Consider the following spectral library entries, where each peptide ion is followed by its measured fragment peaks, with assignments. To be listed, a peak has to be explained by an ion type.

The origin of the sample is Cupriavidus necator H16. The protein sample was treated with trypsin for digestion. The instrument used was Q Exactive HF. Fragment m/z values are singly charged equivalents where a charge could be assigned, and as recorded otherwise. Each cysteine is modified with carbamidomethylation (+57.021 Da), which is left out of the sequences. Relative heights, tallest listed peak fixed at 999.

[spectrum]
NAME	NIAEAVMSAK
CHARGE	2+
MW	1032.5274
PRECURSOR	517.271
M/Z,RelativeIntensity,ion
129.102,307,y1-H2O
130.086,66,y1-NH3
143.118,32,internal AV-CO
147.113,114,y1
171.114,22,internal AV
200.140,999,a2
201.088,80,internal AE
211.109,32,b2-NH3
218.150,37,y2
228.135,178,b2
272.124,90,internal AEA
299.173,35,b3
300.153,32,internal EAV
371.191,54,internal AEAV
436.224,91,y4
535.294,42,y5
606.328,55,y6
735.369,35,y7
806.414,211,y8
Posterior probability: 0.99